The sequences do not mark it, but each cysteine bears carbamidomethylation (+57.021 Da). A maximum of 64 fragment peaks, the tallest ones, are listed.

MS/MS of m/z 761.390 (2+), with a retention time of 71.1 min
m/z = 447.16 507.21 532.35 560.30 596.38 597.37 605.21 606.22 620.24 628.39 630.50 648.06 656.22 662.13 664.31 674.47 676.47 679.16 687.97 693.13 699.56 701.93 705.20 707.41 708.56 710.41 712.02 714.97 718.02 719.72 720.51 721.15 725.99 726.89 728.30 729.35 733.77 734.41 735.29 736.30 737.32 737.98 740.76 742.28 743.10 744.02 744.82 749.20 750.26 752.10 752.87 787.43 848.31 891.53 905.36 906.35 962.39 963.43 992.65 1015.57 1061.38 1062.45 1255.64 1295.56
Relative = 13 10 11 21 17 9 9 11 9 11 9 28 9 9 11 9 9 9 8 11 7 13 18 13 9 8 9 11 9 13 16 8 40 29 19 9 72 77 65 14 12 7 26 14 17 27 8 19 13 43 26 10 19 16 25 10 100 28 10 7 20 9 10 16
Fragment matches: y4 at 507.21 | a5 at 532.35 | b5 at 560.30 | y5 at 620.24 | y6 at 735.29 | y6 13C at 736.30 | parent-H2O++ at 752.10 | b8 at 787.43 | y7 at 848.31 | y8 at 905.36 | y8 13C at 906.35 | y9 at 962.39 | y9 13C at 963.43 | b10 at 1015.57 | y10 at 1061.38 | y10 13C at 1062.45 | y12 at 1295.56
Best candidate: ILSFVGGIDLCDGR
Confidence: 80%
Other contenders: ILSFVGGLDLCDGR [15%]
The sequence fits with Ile and with Leu.
Measured neutral mass: 1520.765 Da

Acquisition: The protease here was trypsin. Fragmentation method: CID. Fragment tolerance: 0.5 m/z.